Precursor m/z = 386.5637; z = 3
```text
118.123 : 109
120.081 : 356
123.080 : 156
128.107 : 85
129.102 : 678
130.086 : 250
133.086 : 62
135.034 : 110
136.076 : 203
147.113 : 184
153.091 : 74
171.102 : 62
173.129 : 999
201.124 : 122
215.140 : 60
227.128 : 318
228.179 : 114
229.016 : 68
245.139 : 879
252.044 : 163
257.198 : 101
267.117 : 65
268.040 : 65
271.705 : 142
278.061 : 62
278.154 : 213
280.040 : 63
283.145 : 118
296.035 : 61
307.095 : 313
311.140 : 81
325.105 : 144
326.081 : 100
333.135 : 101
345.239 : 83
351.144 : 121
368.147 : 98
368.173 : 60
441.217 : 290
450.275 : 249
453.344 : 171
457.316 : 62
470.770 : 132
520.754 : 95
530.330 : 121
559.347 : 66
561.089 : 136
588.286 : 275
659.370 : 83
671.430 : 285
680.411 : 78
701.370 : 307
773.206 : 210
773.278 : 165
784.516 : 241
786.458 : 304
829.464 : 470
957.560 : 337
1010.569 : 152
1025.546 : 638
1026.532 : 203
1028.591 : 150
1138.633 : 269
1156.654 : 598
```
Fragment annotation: 147.113 = y1 | 278.154 = y2 | 441.217 = y3 | 588.286 = y4 | 701.370 = y5 | 829.464 = y6 | 957.560 = y7 | 201.124 = b2 | 457.316 = b4 | 129.102 = y1-H2O | 130.086 = y1-NH3 | 470.770 = y7-NH3^2+ | 173.129 = a2 | 120.081 = immonium F | 136.076 = immonium Y
Best hit: SIKKIFYMK
P(correct): 0.99
Alternative assignments: none in contention
Modifications: none
Molecular formula: C56H92N12O12S
Precursor error: +1.2 ppm
Matched intensity: 37%
Backbone bonds with an ion: 7 of 8
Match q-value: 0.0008
Observed mass: 1156.669 Da
Stretches of unproven order: S1-I2

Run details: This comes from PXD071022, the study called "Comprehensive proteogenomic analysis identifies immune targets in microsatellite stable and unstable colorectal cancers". Material from Homo sapiens was analysed. HLA class I immunopeptidomics of primary colorectal tumours was combined with matched RNA-seq. The aim was to find tumour-associated and aberrantly expressed tumour-specific antigens, and to test whether microsatellite-stable tumours are antigen poor compared with microsatellite-unstable ones. Each tumour gave one immunoprecipitation, injected twice. Experimental condition: material: primary tumor tissue (colon); clinical group: colorectal adenocarcinoma; extract: HLA class I peptides (W6/32 immunoprecipitation). Peptides analyzed as is, no protease digest. Measured on Orbitrap Ascend.